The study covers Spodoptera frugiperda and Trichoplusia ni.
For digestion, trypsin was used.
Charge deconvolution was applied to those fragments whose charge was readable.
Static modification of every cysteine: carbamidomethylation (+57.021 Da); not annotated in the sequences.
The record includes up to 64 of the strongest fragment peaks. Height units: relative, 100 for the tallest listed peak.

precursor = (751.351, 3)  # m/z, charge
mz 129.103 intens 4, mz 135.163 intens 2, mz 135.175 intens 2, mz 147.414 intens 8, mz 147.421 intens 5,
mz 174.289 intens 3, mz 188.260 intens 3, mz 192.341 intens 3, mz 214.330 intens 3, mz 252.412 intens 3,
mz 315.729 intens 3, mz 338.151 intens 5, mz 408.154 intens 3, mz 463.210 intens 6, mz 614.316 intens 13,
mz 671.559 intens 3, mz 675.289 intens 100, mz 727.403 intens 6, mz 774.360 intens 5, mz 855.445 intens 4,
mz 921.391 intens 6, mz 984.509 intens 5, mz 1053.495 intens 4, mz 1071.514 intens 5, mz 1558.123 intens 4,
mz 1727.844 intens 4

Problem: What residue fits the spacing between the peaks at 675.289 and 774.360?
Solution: Taking the difference yields 99.071, in agreement with valine (V), residue mass 99.068.

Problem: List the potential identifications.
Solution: {"KQEEVLQESLM[+15.9949]M[+15.9949]VPDCQR": "confident"}

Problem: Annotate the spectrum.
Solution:
  338.151 y5^2+
  463.210 y3
  614.316 b5
  675.289 y5
  727.403 b6
  774.360 y6
  855.445 b7
  921.391 y7
  984.509 b8
  1071.514 b9

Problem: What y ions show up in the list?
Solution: y3, y5, y6 and y7.